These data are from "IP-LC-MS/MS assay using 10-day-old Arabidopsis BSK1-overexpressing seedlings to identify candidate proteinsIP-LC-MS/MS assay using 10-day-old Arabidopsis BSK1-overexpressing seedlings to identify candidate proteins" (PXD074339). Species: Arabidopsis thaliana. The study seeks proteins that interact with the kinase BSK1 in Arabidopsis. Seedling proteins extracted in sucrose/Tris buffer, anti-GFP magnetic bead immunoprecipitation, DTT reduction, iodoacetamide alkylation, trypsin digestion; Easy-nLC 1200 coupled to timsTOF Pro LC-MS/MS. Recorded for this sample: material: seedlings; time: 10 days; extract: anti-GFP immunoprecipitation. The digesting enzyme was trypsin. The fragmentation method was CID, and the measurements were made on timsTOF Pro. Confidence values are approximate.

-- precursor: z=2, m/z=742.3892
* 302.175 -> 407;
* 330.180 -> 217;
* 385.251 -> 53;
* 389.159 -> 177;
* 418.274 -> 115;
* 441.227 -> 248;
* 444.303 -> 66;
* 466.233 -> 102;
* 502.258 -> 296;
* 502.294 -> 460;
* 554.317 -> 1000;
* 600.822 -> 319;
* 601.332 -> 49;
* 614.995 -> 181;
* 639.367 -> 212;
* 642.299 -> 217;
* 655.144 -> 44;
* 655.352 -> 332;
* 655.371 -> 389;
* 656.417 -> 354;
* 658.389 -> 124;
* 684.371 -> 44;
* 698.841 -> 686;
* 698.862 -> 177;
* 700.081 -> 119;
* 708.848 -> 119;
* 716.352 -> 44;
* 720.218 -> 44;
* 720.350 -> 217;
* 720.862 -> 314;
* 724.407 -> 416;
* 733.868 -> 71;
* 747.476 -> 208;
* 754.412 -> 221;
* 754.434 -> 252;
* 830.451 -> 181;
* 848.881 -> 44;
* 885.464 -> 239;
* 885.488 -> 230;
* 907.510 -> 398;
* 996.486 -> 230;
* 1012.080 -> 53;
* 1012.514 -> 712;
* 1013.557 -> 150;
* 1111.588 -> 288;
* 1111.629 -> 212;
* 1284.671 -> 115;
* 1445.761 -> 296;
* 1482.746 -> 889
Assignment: LSTAVEEVTLEHR
Confidence: 0.99
Precursor error: -2.7 ppm
Bond coverage: 8 of 12
Stretches of unproven order: L1-T3, E11-R13
Fragment matches: 302.18: b3, 441.23: y3, 554.32: y4, 601.33: b6, 655.35: y5, 754.43: y6, 1012.51: y8, 1111.59: y9